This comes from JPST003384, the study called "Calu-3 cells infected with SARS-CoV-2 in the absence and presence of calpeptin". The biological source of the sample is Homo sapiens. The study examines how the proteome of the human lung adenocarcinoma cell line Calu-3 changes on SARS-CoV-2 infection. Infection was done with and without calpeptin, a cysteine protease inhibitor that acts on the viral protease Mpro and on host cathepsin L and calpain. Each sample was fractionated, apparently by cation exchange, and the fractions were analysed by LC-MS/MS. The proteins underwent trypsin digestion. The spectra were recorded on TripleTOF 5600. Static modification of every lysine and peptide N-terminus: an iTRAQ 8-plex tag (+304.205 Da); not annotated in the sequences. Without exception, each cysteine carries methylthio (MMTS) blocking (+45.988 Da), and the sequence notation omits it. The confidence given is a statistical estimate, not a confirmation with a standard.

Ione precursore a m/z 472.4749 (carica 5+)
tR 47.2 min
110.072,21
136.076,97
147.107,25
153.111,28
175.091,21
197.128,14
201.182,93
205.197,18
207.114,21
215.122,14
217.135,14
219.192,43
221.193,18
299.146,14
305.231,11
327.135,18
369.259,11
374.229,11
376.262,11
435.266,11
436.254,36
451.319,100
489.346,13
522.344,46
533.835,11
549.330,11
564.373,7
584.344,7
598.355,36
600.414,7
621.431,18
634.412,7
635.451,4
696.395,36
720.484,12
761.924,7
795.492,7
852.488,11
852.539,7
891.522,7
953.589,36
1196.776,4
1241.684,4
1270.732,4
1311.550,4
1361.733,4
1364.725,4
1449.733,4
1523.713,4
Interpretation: KSEIEYYAMLAK, probable, 95%
Bond coverage: 6 of 11 | Protein's organism: Homo sapiens
Annotated peaks:
451.319,y1
136.076,Y immonium
598.355,b5^2+
953.589,b3
369.259,b1^2+
533.835,b4^2+
635.451,y3